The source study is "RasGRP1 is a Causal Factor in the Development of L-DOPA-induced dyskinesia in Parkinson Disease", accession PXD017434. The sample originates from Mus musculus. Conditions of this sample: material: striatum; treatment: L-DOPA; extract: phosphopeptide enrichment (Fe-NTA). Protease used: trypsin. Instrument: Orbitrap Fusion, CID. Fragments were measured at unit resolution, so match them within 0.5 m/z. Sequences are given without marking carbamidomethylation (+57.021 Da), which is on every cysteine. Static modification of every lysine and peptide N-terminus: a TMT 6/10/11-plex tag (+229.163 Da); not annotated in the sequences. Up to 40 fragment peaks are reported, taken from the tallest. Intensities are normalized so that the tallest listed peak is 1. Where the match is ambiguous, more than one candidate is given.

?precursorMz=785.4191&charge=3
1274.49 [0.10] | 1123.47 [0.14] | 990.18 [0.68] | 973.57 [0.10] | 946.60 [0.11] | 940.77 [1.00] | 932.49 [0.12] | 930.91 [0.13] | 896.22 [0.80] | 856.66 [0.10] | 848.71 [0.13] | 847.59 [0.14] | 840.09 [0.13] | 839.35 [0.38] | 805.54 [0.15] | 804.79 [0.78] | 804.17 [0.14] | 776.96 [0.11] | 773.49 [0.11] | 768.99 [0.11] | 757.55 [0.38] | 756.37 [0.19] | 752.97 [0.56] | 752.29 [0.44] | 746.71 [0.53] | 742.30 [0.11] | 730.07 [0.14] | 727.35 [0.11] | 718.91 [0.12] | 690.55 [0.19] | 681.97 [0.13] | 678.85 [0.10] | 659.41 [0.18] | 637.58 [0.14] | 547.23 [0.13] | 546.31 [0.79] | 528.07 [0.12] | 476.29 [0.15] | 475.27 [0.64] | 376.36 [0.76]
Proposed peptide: EVAEVS[+79.9663]PLSAANMSIAVK (80%) / EVAEVSPLS[+79.9663]AANMSIAVK (10%)
Species: Mus musculus; Precursor neutral mass: 2353.235 Da
Fragment matches (top candidate):
1274.49 [0.10] = ? | 1123.47 [0.14] = ? | 990.18 [0.68] = b17 2+ | 973.57 [0.10] = y7-H2O | 946.60 [0.11] = ? | 940.77 [1.00] = b16 2+ | 932.49 [0.12] = ? | 930.91 [0.13] = ? | 896.22 [0.80] = b15-H2O 2+ | 856.66 [0.10] = ? | 848.71 [0.13] = ? | 847.59 [0.14] = ? | 840.09 [0.13] = ? | 839.35 [0.38] = b14-H2O 2+ | 805.54 [0.15] = ? | 804.79 [0.78] = b13 2+ | 804.17 [0.14] = ? | 776.96 [0.11] = ? | 773.49 [0.11] = ? | 768.99 [0.11] = ? | 757.55 [0.38] = b5 | 756.37 [0.19] = b13-H3PO4 2+ | 752.97 [0.56] = prec-H3PO4 3+ | 752.29 [0.44] = ? | 746.71 [0.53] = y5 | 742.30 [0.11] = ? | 730.07 [0.14] = ? | 727.35 [0.11] = ? | 718.91 [0.12] = ? | 690.55 [0.19] = b12-H3PO4 2+ | 681.97 [0.13] = ? | 678.85 [0.10] = ? | 659.41 [0.18] = y4 | 637.58 [0.14] = ? | 547.23 [0.13] = y3 M+1 | 546.31 [0.79] = y3 | 528.07 [0.12] = ? | 476.29 [0.15] = y2 M+1 | 475.27 [0.64] = y2 | 376.36 [0.76] = y1